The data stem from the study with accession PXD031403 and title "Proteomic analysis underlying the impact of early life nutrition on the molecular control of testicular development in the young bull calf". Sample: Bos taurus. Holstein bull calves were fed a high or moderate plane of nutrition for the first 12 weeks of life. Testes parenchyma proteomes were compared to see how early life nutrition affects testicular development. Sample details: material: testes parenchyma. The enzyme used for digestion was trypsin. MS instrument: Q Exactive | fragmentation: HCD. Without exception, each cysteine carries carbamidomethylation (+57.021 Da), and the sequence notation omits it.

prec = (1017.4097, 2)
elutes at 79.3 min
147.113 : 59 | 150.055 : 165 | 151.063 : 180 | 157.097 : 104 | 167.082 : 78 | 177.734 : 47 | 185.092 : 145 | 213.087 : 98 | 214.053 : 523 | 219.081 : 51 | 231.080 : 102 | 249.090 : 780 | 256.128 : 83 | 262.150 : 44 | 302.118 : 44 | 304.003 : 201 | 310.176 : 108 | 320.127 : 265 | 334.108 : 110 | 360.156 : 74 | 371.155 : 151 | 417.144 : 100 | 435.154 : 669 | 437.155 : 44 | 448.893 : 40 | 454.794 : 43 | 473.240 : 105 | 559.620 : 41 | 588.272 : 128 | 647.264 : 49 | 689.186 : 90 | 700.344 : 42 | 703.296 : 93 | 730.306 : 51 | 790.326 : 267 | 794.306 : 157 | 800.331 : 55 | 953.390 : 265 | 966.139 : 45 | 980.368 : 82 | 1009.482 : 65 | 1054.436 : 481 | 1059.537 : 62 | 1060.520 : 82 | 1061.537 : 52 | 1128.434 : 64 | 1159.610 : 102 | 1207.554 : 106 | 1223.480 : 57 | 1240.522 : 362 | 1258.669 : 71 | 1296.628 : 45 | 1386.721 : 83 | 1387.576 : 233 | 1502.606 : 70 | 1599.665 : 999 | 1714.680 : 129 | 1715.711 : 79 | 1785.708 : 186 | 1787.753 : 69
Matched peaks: y1 at 147.113, b2-CH4SO at 185.092, internal DP at 213.087, internal M[Oxidation]A at 219.081, b2-H2O at 231.080, b2 at 249.090, b3-CH4SO at 256.128, b3-H2O at 302.118, y2 at 310.176, b3 at 320.127, internal M[Oxidation]AD at 334.108, internal PDF at 360.156, b4-CH4SO at 371.155, b4-H2O at 417.144, b4 at 435.154, y3 at 473.240, y4 at 588.272, y5 at 703.296, b7-CH4SO at 730.306, y6 at 790.326, b7 at 794.306, y12++ at 800.331, y7 at 953.390, b8 at 980.368, y8 at 1054.436, y9-NH3 at 1223.480, y9 at 1240.522, y10 at 1387.576, y11 at 1502.606, y12 at 1599.665, y13 at 1714.680, y14 at 1785.708
Proposed peptide: TM[Oxidation]ADPDFWTYSDDYYK
Confidence in the match: near certain
Molecular formula: C93H120N18O32S
Calculated mass: 2032.8037 Da
Mass error: +0.6 ppm
Explained intensity: 71%
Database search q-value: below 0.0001
Neutral mass: 2032.805 Da
Order not shown by the fragments: T1-M2